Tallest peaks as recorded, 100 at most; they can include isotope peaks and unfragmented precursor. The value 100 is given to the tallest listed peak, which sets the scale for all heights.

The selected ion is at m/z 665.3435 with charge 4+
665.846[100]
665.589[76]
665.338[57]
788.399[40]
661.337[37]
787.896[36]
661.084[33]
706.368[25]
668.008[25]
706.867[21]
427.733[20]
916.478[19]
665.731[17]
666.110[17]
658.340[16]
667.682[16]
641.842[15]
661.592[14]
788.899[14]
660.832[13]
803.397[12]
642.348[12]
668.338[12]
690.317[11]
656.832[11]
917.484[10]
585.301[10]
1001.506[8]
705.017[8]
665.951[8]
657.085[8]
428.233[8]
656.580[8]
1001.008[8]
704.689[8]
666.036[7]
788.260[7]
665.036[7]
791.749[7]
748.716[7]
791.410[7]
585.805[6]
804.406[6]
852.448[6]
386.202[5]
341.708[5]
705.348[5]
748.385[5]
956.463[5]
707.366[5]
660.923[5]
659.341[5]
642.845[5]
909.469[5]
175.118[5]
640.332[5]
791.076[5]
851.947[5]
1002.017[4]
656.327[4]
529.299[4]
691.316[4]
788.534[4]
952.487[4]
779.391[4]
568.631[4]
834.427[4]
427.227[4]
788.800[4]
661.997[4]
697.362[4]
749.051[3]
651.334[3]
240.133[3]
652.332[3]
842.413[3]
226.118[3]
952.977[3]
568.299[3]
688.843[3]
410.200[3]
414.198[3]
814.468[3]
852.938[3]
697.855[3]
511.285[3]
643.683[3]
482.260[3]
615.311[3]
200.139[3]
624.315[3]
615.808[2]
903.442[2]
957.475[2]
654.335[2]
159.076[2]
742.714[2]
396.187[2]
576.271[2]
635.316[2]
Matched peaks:
* 175.118 = y1 +R
* 341.708 = y5(2+)
* 427.733 = y7(2+) +GD
* 585.301 = y10(2+) +SID
* 641.842 = y11(2+) +I
* 706.368 = y12(2+) +E
* 787.896 = y13(2+) +Y
* 851.947 = y14(2+) +K
* 568.299 = y14(3+)
* 952.487 = y16(2+) +SN
* 635.316 = y16(3+)
* 1001.008 = y17(2+) +P
* 667.682 = y17(3+)
* 748.385 = y19(3+) +LE
* 791.076 = y20(3+) +K
* 159.076 = b2 +GT
* 529.299 = b5 +EKL
* 658.340 = b6 +E
* 842.413 = b8 +PS
* 956.463 = b9 +N
* 624.315 = b11(2+) +KY
* 688.843 = b12(2+) +E
* 697.362 = y12-18(2+)
* 779.391 = y13-17(2+)
* 511.285 = b5-18
* 640.332 = b6-18
* 615.311 = b11-18(2+)
* 660.832 = parent-18(4+)
* 661.084 = parent-17(4+)
* 665.338 = parent(4+)
* 427.227 = int. PSNK
* 428.233 = y7(2+) M+1
* 568.631 = y14(3+) M+1
* 585.805 = y10(2+) M+1
* 615.808 = b11-18(2+) M+1
* 642.348 = y11(2+) M+1
* 642.845 = y11(2+) M+2
* 659.341 = b6 M+1
* 661.337 = parent-17(4+) M+1
* 661.592 = parent-17(4+) M+2
* 665.589 = parent(4+) M+1
* 665.846 = parent(4+) M+2
* 706.867 = y12(2+) M+1
* 707.366 = y12(2+) M+2
* 748.716 = y19(3+) M+1
* 749.051 = y19(3+) M+2
* 788.399 = y13(2+) M+1
* 788.899 = y13(2+) M+2
* 791.410 = y20(3+) M+1
* 791.749 = y20(3+) M+2
* 852.448 = y14(2+) M+1
* 1001.506 = y17(2+) M+1
Matches:
1) GTEKLEPSNKYEISIDGDRHTLR (very high, 99%)
Modified residues: none | Elemental formula: C113H184N34O40 | Monoisotopic mass: 2657.3409 Da | Backbone bonds with an ion: 15 of 22 | From protein: Titin (Ttn, A2ASS6) | Observed mass: 2657.345 Da

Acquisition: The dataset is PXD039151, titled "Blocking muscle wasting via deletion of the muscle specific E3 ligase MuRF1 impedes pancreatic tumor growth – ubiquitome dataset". The sample was sourced from Mus musculus. Enzyme: trypsin. These are HCD spectra acquired on Orbitrap Fusion Lumos.